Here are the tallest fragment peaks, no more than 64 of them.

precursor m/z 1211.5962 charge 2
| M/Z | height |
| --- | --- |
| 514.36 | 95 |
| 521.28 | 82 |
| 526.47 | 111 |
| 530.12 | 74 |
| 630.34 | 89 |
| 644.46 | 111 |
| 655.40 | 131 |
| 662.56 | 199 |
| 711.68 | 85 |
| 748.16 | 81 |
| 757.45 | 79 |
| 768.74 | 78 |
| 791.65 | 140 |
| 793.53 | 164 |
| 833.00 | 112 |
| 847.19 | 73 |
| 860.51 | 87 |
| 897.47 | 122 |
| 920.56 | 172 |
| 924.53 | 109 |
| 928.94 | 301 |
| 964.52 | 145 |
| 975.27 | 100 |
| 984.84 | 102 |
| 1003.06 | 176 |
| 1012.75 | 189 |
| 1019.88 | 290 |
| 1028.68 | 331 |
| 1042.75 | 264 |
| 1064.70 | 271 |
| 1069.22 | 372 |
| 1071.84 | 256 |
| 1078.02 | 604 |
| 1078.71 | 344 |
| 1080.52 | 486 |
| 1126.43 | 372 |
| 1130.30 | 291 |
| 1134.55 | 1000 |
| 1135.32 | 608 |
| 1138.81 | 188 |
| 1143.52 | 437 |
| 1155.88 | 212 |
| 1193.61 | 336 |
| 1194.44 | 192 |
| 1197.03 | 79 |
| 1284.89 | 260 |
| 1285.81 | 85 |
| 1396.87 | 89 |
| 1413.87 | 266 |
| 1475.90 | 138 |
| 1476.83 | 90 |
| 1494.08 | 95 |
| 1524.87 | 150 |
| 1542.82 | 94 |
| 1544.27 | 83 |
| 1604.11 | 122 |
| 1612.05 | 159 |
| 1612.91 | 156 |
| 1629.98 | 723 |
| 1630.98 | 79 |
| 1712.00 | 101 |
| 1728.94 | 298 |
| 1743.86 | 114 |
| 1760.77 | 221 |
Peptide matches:
  YVSSEQVSEEEINHER[Label:13C(6)15N(4)]EVLK[Label:13C(6)15N(2)] (very high)
Modifications: a heavy SILAC label on R16 and a heavy SILAC label on K20; Chemical formula: C90[13C]12H162N22[15N]6O39; Calculated mass: 2421.1779 Da; Mass error: -0.0 ppm; Intensity explained: 39%; Source protein: Elongation factor Ts (tsf, A6QGF7); Measured neutral mass: 2421.178 Da
Labelled peaks: y13 (1629.98), y18++ (1080.52), b17++ (1028.68), y15++ (928.94), y14 (1728.94), y19++ (1130.30), y11 (1413.87), y8 (1042.75), y10 (1284.89), y18-H2O++ (1071.84), b15 (1760.77), y9 (1155.88), y5 (662.56), y9-NH3 (1138.81), b7 (793.53), y12-H2O (1524.87), y6 (791.65), b15-NH3 (1743.86), y14-NH3 (1712.00), y12 (1542.82), y11-NH3 (1396.87), y10 isotope (1285.81), y13 isotope (1630.98)

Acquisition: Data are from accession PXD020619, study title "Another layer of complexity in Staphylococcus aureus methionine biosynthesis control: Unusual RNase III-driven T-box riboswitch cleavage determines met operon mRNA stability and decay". Sample organism: Staphylococcus aureus subsp. aureus str. Newman. The sample: strain: Newman; material: cells; medium: chemically defined medium without methionine; treatment: methionine addition after methionine deprivation; dose: 10 mM methionine. Peptides were produced with trypsin as the protease. Fragment tolerance: 0.5 m/z.